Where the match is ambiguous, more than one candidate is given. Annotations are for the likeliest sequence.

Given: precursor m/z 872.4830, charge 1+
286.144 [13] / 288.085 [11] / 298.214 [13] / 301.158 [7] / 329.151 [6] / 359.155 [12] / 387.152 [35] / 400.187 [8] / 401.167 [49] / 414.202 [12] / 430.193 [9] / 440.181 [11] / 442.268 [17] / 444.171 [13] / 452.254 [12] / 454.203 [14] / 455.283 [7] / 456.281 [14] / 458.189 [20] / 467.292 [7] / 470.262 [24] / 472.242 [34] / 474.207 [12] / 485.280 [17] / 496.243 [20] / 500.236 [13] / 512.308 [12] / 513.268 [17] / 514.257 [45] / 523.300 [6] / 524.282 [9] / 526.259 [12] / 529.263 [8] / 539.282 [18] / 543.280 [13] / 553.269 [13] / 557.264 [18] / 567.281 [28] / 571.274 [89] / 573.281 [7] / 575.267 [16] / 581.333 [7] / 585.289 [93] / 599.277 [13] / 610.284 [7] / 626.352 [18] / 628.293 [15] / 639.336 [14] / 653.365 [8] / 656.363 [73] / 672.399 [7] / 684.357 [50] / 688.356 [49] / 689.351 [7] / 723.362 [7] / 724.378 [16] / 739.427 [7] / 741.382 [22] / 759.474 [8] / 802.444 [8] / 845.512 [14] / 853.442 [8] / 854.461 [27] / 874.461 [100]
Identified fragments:
* 575.267 = y6
* 688.356 = y7 +I
* 298.214 = b3 +ALI
* 470.262 = b5 +GD
* 585.289 = b6 +D
* 684.357 = b7 +V
* 741.382 = b8 +G
* 500.236 = y5-H2O
* 557.264 = y6-H2O
* 452.254 = b5-H2O
* 567.281 = b6-H2O
* 723.362 = b8-H2O
* 442.268 = a5
* 656.363 = a7
* 854.461 = precursor-H2O
* 286.144 = int IGD
* 288.085 = int GDD
* 387.152 = int GDDV
* 401.167 = int IGDD
* 689.351 = y7 M+1
Interpretation: ALIGDDVGL (secure, 98%)
Share of listed intensity explained: 44%; Backbone bonds with an ion: 6 of 8; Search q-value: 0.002; Source protein: Nuclear cap-binding protein subunit 3 (NCBP3, Q53F19); Residues: 317-325; Taxon: Homo sapiens; Measured neutral mass: 871.476 Da

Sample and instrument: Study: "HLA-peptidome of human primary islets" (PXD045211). The sample is from Homo sapiens. Sample details: material: pancreatic islets; clinical group: non-diabetic donor; treatment: none (untreated); extract: HLA class I-bound peptides (W6/32 immunoprecipitation). Prep note: protease digestion skipped. What were the spectra measured on? timsTOF SCP.